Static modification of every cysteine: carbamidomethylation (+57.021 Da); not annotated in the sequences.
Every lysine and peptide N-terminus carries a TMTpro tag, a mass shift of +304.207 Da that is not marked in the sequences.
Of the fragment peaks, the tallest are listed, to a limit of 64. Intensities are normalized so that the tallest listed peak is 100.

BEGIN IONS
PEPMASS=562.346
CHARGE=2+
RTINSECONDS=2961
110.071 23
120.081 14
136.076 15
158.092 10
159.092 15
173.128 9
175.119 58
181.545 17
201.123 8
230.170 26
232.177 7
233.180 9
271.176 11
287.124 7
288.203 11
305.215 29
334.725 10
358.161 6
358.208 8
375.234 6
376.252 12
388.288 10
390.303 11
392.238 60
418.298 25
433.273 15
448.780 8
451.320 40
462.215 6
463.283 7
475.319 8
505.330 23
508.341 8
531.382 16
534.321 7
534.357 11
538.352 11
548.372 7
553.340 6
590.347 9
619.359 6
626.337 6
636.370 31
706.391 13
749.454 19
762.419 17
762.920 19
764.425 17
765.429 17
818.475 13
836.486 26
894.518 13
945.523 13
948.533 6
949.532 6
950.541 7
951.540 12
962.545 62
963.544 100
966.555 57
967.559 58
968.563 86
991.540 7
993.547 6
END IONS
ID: LSMLSIR (0.80); or LSMLSLR (0.15)
Matched peaks (best match):
  158.092 y(1)-NH3
  175.119 y(1)
  271.176 y(2)-NH3
  288.203 y(2)
  305.215 tag ion
  358.208 y(3)-NH3
  375.234 y(3)
  390.303 a(1)
  418.298 b(1)
  505.330 b(2)
  553.340 precursor-H2O²⁺
  619.359 y(5)
  636.370 b(3)
  706.391 y(6)
  749.454 b(4)
  818.475 b(5)-H2O
  836.486 b(5)

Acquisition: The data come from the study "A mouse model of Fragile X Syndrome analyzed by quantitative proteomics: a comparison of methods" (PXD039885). Source species: Mus musculus. Recorded for this sample: material: cerebellum; tmt mix: wild type and Fmr1 knockout. The peptides come from proteins digested with trypsin. Data were collected with HCD fragmentation on Orbitrap Eclipse.